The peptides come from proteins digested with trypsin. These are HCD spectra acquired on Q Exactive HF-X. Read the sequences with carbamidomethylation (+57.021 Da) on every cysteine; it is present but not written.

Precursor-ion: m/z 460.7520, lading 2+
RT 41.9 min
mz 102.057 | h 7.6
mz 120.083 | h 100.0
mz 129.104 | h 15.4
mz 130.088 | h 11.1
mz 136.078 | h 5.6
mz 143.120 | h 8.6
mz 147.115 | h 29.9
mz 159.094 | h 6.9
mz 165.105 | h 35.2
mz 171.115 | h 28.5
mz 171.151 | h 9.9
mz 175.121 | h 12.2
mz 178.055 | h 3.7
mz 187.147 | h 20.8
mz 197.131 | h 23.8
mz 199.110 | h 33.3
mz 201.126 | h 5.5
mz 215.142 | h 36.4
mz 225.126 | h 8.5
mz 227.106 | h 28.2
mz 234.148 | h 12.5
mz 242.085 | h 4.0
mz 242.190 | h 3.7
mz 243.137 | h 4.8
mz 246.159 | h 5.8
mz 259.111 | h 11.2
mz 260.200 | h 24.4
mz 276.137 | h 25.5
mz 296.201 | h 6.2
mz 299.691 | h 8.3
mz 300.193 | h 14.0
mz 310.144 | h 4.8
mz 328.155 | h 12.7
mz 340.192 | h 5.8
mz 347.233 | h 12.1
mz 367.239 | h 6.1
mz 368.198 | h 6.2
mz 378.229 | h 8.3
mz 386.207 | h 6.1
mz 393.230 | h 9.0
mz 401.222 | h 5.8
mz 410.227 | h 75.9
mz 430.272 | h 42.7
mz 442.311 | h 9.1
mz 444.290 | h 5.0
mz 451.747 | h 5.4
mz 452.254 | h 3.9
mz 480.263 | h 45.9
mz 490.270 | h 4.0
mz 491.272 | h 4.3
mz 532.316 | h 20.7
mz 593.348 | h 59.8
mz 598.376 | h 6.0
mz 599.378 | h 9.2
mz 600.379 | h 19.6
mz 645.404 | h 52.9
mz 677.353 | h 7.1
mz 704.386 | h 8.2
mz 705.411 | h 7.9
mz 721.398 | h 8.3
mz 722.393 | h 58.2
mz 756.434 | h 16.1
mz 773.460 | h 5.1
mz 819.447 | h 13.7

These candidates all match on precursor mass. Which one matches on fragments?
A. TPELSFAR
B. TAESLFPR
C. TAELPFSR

TPELSFAR, option A.

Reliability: firm
Fragment annotation:
| m/z | ion |
|---|---|
| 102.057 | immonium E |
| 120.083 | immonium F |
| 171.115 | a2 |
| 175.121 | y1 |
| 199.110 | b2 |
| 201.126 | internal-LS |
| 215.142 | internal-EL-28 |
| 225.126 | internal-EL-18 |
| 227.106 | internal-PE |
| 243.137 | internal-EL |
| 246.159 | y2 |
| 310.144 | b3-18 |
| 328.155 | b3 |
| 340.192 | internal-PEL |
| 393.230 | y3 |
| 401.222 | y7-18^2 |
| 410.227 | y7^2 |
| 451.747 | precursor-18^2 |
| 480.263 | y4 |
| 593.348 | y5 |
| 704.386 | y6-18 |
| 722.393 | y6 |
| 819.447 | y7 |